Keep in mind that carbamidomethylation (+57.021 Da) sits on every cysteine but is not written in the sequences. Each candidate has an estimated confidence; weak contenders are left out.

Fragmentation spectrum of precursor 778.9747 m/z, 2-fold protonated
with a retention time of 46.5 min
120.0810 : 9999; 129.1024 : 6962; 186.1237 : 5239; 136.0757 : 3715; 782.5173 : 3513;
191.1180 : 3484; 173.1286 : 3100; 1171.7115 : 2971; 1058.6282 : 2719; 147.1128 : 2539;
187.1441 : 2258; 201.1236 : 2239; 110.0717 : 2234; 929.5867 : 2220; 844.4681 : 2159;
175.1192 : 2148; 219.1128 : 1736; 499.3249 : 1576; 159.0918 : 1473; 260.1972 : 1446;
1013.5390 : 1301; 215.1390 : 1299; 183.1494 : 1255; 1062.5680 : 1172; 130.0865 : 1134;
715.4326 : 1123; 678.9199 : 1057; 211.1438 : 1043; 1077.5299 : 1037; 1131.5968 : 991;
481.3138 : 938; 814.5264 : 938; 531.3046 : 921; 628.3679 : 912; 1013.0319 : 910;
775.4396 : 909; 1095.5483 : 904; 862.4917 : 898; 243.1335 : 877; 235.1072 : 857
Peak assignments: 147.1128 -> y1, 260.1972 -> y2, 782.5173 -> y7, 929.5867 -> y8, 1058.6282 -> y9, 1171.7115 -> y10, 678.9199 -> y12++, 201.1236 -> b2, 499.3249 -> b5, 628.3679 -> b6, 775.4396 -> b7, 129.1024 -> y1-H2O, 130.0865 -> y1-NH3, 481.3138 -> b5-H2O, 173.1286 -> a2, 183.1494 -> int PL-CO, 186.1237 -> int GK, 211.1438 -> int PL, 215.1390 -> int LE-CO, 243.1335 -> int LE, 120.0810 -> imm. F
First choice: SIGKLEFPLAQLLK
Confidence in the match: high, 99%
Modified residues: none
Calculated monoisotopic mass: 1555.9338 Da
Explained intensity: 64%
Bonds covered: 7 of 13
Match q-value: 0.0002
Precursor neutral mass: 1555.935 Da
Order not fixed by the main ion series: S1-I2, G3-K4, P8-L12

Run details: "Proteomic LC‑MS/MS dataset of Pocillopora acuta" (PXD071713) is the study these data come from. The sample originates from Pocillopora acuta. Recorded for this sample: material: whole larvae (pool of 10); time: stage 4 settler. Cleaved with trypsin. Fragmentation: HCD; instrument: Q Exactive HF.